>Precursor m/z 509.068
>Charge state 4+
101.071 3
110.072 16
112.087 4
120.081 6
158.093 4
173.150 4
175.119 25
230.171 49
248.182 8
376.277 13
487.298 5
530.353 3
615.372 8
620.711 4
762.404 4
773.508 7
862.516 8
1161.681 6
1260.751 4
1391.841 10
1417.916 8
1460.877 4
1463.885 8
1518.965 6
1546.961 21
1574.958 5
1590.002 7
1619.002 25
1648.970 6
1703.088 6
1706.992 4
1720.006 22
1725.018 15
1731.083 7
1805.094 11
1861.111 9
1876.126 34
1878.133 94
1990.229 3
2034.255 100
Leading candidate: (tmt)-WK(tmt)VTSK(tmt)EALQR
Match confidence: 90%
Lower-ranked matches: nothing close
Formula: C84[13C]12H160N21[15N]3O23 | Calculated monoisotopic mass: 2032.2402 Da | Intensity explained: 26% | Bond coverage: 6 of 10 | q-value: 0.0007 | Precursor neutral mass: 2032.243 Da
Fragment ions: 101.07 [imm(Q)], 112.09 [imm(R-17)], 158.09 [y_1-17], 175.12 [y_1], 230.17 [intact tag], 487.30 [y_4], 773.51 [b_2], 1161.68 [y_8], 1260.75 [y_9], 1417.92 [b_6], 1518.97 [a_7], 1546.96 [b_7], 1703.09 [a_9], 1731.08 [b_9]

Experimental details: Derived from Homo sapiens. Peptides were produced with trypsin as the protease. The instrument used was Q Exactive HF-X. Where isotope peaks gave a fragment's charge, it was converted to its singly charged m/z.